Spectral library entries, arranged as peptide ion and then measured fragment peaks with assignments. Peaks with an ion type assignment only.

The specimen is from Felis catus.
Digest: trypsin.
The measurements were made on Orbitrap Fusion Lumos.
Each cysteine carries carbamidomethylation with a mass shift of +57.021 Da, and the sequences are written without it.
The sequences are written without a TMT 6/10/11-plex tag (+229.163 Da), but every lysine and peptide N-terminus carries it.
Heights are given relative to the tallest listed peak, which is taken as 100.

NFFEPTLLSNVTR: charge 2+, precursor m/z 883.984
120.080 6.68 [Imm-F]
158.092 7.70 [y1-NH3]
175.118 43.14 [y1]
230.169 81.45 [cleaved tag]
259.139 10.65 [y2-NH3]
276.166 7.15 [y2]
316.217 15.86 [a1]
344.212 71.63 [b1]
463.285 35.40 [a2]
491.280 40.09 [b2]
576.307 10.65 [y5]
610.351 10.72 [a3]
638.347 32.20 [b3]
739.394 20.04 [a4]
767.388 69.82 [b4]
947.473 12.19 [b6-H2O]
965.486 14.23 [b6]
1000.573 81.88 [y9]
1001.575 100.00 [y9 isotope]
1078.572 13.44 [b7]
1129.613 10.28 [y10]
1276.681 15.81 [y11]
1423.760 7.45 [y12]
Reliability: very high, 99%

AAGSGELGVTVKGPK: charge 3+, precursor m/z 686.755
230.170 100.00 [cleaved tag]
273.213 15.80 [a1]
301.207 25.81 [b1]
372.244 17.71 [b2]
376.276 23.90 [y1]
429.268 11.26 [b3]
444.308 26.05 [y4++]
473.329 37.50 [y2]
493.843 7.69 [y5++]
516.298 15.02 [b4]
530.350 66.00 [y3]
544.366 32.54 [y6++]
573.317 9.38 [b5]
593.900 9.45 [y7++]
622.410 10.10 [y8++]
674.368 8.30 [a6]
678.952 17.41 [y9++]
680.752 23.68 [precursor-H2O+++]
702.362 46.14 [b6]
764.958 41.90 [b12++]
793.469 23.02 [b13++]
815.445 18.19 [b7]
844.008 26.35 [y13++]
872.467 43.71 [b8]
879.530 32.85 [y14++]
887.607 23.31 [y4]
943.545 10.33 [a9]
971.533 21.18 [b9]
986.677 9.42 [y5]
1054.573 6.43 [b10-H2O]
1072.581 14.19 [b10]
1087.723 17.83 [y6]
1171.651 12.99 [b11]
1243.809 15.09 [y8]
Reliability: very high, 99%